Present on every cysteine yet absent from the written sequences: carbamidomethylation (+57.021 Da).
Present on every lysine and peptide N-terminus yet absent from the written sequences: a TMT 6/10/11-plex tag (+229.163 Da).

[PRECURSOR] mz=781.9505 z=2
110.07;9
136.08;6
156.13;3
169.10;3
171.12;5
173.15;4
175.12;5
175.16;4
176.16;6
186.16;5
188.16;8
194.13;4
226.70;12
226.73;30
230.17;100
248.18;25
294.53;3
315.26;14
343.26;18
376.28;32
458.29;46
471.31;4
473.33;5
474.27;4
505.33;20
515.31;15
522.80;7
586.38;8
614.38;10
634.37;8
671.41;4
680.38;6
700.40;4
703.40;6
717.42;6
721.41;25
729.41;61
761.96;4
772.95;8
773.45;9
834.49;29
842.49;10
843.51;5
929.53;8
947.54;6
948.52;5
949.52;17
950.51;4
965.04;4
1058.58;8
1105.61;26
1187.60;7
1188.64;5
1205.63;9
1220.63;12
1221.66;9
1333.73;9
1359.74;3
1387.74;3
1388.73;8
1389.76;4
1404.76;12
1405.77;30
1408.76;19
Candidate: LDGVDISEEK
Posterior probability: 99%
Mods: only the fixed ones; Elemental formula: C62[13C]8H117N13[15N]2O24; Error: +16.6 ppm; Matched intensity: 63%; Bonds covered: 9 of 9; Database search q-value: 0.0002; Residues the ladder does not order: none
Assigned peaks: 230.17 [tag ion] | 729.41 [b5] | 458.29 [b2] | 376.28 [y1] | 834.49 [y5] | 1105.61 [y8] | 721.41 [y4] | 505.33 [y2] | 343.26 [b1] | 949.52 [y6] | 515.31 [b3] | 315.26 [a1] | 1220.63 [y9] | 614.38 [b4] | 842.49 [b6] | 773.45 [p-NH3(2+)] | 586.38 [a4] | 772.95 [p-H2O(2+)] | 1058.58 [b8] | 634.37 [y3] | 929.53 [b7] | 1187.60 [b9] | 703.40 [y4-H2O] | 843.51 [b6 M+1] | 950.51 [y6 M+1]

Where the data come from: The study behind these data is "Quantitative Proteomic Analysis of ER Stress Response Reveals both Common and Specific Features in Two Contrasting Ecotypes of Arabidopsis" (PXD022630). Sample species: Arabidopsis thaliana. The proteins underwent trypsin digestion. How were the spectra acquired? On Q Exactive, using HCD.